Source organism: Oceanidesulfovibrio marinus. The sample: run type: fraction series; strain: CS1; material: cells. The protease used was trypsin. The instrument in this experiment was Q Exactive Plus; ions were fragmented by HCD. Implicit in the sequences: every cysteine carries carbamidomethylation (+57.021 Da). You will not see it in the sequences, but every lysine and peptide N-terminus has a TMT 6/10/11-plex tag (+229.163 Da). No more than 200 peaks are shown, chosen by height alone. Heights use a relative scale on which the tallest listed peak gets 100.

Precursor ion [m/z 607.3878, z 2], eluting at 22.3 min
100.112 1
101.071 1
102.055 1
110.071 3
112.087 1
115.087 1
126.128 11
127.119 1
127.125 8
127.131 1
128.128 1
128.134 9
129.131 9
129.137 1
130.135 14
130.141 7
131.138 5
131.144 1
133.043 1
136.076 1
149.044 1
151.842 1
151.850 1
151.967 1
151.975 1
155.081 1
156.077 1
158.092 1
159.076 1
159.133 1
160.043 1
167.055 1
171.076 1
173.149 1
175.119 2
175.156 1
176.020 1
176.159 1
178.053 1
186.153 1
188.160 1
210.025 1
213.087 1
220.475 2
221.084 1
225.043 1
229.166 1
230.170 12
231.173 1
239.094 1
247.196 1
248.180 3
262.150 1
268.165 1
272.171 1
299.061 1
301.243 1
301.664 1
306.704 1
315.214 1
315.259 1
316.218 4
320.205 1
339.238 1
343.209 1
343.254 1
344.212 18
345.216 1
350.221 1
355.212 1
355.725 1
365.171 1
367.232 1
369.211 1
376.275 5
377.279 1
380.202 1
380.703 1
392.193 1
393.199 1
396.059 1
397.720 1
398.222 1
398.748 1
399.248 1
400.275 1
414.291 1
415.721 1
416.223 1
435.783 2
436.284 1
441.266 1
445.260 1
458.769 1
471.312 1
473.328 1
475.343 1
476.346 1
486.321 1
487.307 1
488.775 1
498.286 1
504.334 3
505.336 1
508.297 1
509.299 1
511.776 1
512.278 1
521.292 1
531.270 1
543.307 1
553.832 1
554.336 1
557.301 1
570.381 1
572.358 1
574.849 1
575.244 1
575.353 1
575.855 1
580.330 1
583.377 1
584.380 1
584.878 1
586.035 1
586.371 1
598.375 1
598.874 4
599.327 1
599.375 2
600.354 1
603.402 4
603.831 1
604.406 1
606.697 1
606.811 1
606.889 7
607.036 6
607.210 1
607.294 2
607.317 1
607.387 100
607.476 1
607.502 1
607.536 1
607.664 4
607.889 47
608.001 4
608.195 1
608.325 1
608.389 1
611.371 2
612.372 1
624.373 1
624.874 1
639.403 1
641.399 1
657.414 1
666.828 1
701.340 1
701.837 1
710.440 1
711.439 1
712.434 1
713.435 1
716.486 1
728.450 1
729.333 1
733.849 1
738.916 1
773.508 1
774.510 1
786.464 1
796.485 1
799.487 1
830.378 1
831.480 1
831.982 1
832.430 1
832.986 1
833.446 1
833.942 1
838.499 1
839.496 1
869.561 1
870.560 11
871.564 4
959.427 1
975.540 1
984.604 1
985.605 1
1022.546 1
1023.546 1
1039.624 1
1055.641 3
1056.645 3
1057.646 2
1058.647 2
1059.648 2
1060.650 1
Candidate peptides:
  NPGIVQK [98%]
Formula: C49[13C]8H98N12[15N]2O14; Monoisotopic mass: 1212.7596 Da; Explained intensity: 61%; Backbone bonds with an ion: 6 of 6; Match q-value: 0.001; Species: Oceanidesulfovibrio marinus; Precursor neutral mass: 1212.761 Da; Peptide ends: one end was not made by the enzyme; Residues the ladder does not order: none
What each peak is:
ion	m/z
imm Q	101.071
reporter	126.128
reporter	127.119
reporter	127.125
reporter	127.131
reporter	128.128
reporter	128.134
reporter	129.131
reporter	129.137
reporter	130.135
reporter	130.141
reporter	131.138
reporter	131.144
internal PG	155.081
tag ion	230.170
tag ion iso1	231.173
internal PGI	268.165
a1	316.218
b1	344.212
b1 iso1	345.216
internal PGIV	367.232
y1	376.275
y1 iso1	377.279
y6++	435.783
y6++ iso1	436.284
b2	441.266
y2-H2O	486.321
y2-NH3	487.307
b3	498.286
y2	504.334
y2 iso1	505.336
a4	583.377
a4 iso1	584.380
y3-NH3	586.371
prec-NH3++	598.874
prec-NH3++ iso1	599.375
y3	603.402
y3 iso1	604.406
prec++	607.387
b4	611.371
b4 iso1	612.372
b5	710.440
b5 iso1	711.439
y4	716.486
y5	773.508
y5 iso1	774.510
b6	838.499
b6 iso1	839.496
y6	870.560
y6 iso1	871.564